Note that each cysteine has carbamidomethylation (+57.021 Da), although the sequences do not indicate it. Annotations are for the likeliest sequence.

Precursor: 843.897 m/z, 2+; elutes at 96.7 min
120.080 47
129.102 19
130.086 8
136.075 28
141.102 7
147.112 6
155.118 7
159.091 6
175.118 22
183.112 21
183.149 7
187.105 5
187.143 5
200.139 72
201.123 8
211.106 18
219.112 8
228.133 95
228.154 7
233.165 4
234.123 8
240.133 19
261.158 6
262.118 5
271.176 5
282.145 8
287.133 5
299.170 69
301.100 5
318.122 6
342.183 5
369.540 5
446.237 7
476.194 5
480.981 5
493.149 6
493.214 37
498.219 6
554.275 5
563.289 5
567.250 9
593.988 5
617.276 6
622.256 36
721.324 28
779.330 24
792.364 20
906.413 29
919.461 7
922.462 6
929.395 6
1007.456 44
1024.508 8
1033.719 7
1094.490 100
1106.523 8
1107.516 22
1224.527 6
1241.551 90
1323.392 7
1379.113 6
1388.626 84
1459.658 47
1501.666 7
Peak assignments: 175.118 = y1 +R | 493.214 = y4 +GTC | 622.256 = y5 +E | 721.324 = y6 +V | 792.364 = y7 +A | 906.413 = y8 +N | 1007.456 = y9 +T | 1094.490 = y10 +S | 1241.551 = y11 +F | 1388.626 = y12 +F | 1459.658 = y13 +A | 228.133 = b2 +NL | 299.170 = b3 +A | 446.237 = b4 +F | 318.122 = y2-17 | 476.194 = y4-17 | 1224.527 = y11-17 | 211.106 = b2-17 | 282.145 = b3-17 | 200.139 = a2 | 271.176 = a3 | 219.112 = internal AF | 287.133 = internal TNA | 120.080 = Imm-F
Sequences that fit:
1) NLAFFSTNAVEGTCR [99%]
Mods: only the fixed ones
Chemical formula: C72H111N21O24S
Calculated mass: 1685.7832 Da
Matched intensity: 72%
Backbone bonds with an ion: 11 of 14
Precursor neutral mass: 1685.779 Da
Residues whose order the peaks leave open: N1-L2, G12-C14

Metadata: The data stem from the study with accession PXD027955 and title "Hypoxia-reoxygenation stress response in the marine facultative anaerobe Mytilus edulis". Sample organism: Mytilus edulis. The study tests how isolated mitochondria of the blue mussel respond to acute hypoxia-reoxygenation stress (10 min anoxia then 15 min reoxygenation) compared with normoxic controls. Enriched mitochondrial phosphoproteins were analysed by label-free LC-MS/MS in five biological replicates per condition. Sample details: material: digestive gland mitochondria; extract: phosphoprotein enrichment; treatment: normoxic control. The protein sample was treated with trypsin for digestion. Analysis was carried out on Q Exactive.